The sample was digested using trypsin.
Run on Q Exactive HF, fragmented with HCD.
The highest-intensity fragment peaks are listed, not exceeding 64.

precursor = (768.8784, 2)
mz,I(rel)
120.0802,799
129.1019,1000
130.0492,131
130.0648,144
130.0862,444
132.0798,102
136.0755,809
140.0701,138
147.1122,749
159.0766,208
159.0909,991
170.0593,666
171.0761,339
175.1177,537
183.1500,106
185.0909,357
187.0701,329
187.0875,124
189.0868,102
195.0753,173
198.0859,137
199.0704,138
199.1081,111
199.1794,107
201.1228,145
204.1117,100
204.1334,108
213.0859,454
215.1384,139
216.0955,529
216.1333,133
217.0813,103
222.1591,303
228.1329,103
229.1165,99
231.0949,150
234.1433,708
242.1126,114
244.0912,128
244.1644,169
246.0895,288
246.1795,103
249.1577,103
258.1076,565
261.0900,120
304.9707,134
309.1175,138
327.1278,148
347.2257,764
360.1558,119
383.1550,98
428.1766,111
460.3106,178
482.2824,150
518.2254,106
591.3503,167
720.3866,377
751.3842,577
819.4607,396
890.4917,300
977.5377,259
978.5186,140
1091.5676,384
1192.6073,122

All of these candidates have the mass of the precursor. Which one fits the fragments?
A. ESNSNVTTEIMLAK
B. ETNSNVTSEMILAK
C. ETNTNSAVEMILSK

C, namely ETNTNSAVEMILSK.

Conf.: 0.99
Labelled peaks: 129.10 y1-H2O+ | 130.09 y1-NH3+ | 147.11 y1+ | 213.09 b2-H2O+ | 216.13 y2-H2O+ | 231.09 b2+ | 234.14 y2+ | 327.13 b3-H2O+ | 347.23 y3+ | 360.16 VEM internal | 428.18 b4-H2O+ | 460.31 y4+ | 591.35 y5+ | 720.39 y6+ | 819.46 y7+ | 890.49 y8+ | 977.54 y9+ | 1091.57 y10+ | 1192.61 y11+